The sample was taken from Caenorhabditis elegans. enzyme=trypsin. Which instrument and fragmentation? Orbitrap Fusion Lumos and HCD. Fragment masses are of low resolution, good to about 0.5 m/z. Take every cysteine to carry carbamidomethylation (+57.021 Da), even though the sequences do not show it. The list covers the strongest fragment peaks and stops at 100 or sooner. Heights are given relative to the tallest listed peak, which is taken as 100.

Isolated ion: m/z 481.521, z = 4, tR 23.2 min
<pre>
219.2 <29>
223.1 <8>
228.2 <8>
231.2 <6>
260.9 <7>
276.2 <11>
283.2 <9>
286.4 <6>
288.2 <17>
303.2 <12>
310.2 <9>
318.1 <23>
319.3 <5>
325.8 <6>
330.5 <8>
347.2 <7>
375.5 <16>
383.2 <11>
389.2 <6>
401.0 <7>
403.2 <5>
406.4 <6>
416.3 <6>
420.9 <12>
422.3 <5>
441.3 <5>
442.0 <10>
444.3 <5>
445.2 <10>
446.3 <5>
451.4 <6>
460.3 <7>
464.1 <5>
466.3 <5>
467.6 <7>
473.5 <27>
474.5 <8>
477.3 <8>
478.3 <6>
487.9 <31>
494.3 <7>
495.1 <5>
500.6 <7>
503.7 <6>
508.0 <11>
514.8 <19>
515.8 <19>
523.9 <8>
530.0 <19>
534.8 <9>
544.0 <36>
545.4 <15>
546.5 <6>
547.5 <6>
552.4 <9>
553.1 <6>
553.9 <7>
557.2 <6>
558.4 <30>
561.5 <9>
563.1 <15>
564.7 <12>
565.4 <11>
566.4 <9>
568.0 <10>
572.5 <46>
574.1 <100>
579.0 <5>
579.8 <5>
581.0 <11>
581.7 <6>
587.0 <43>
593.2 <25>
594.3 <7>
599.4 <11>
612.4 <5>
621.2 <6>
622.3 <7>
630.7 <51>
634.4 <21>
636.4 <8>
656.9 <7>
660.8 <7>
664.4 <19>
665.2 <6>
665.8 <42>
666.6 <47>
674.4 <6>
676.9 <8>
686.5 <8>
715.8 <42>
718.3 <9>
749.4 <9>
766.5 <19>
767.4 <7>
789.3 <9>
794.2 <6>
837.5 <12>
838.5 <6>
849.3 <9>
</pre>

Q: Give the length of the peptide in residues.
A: The peptide has 19 residues.

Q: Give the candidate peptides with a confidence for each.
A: FKAFVAIGDHAGHVGLGVK 0.99

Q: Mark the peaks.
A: {"y12++": 574.1, "y13++": 630.7, "y6+": 572.5, "y14++": 665.8, "y15++": 715.8, "b10++": 544.0, "y10++": 487.9, "y5+": 473.5, "y8+": 766.5, "b6+": 664.4, "y11++": 545.4, "y3+": 303.2, "y9+": 837.5, "b2+": 276.2, "y16++": 789.3, "y5+ 13C": 474.5, "b3+": 347.2, "b4+": 494.3, "y8+ 13C": 767.4, "y9+ 13C": 838.5, "y4+": 416.3, "b6+ 13C": 665.2}